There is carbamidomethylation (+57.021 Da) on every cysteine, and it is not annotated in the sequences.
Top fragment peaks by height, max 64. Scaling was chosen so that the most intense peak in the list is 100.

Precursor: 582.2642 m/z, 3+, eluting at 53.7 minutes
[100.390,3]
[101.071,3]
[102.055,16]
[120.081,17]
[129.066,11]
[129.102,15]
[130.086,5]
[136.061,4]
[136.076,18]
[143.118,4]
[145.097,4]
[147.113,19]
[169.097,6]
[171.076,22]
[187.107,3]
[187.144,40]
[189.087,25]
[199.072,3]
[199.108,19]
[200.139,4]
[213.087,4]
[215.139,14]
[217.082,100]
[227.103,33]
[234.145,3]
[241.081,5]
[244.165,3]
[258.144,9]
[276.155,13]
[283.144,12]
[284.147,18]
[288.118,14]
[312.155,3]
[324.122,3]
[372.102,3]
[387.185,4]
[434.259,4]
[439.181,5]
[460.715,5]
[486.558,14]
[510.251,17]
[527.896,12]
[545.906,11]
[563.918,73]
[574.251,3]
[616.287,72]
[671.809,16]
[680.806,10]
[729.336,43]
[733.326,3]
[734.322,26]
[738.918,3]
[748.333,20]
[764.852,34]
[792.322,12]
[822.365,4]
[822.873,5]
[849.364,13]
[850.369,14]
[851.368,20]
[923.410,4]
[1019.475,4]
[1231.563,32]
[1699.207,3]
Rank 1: TDAPQ[Deamidated]PDVKEEEEEK (prob. 99%)
Calculated mass: 1743.7687 Da
Intensity explained: 58%
Cleavages seen: 10 of 14
From protein: Calnexin (CANX, P27824)
Measured neutral mass: 1743.771 Da
Order taken from the database: P6-D7
Peak identities:
Imm-E	102.055
y1-H2O	129.102
y1-NH3	130.086
y1	147.113
internal-AP	169.097
a2	189.087
b2-H2O	199.072
internal-PQ[Deamidated]-CO	199.108
internal-PD	213.087
b2	217.082
internal-PQ[Deamidated]	227.103
y2-H2O	258.144
y2	276.155
b3	288.118
internal-PDV	312.155
y3-H2O	387.185
internal-PQ[Deamidated]PD	439.181
y7 2+	460.715
y12 3+	486.558
y8 2+	510.251
y10 2+	616.287
y11-H2O 2+	671.809
y11 2+	680.806
y12 2+	729.336
y13 2+	764.852
y6	792.322
y14 2+	822.365
y14 2+ M+1	822.873
y8	1019.475
y10	1231.563

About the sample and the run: In terms of species, the sample is from Homo sapiens. Conditions of this sample: material: colorectal tissue, microdissected cells (FFPE); clinical group: cancer. The proteins had been digested by trypsin. Precursor fragmentation: HCD.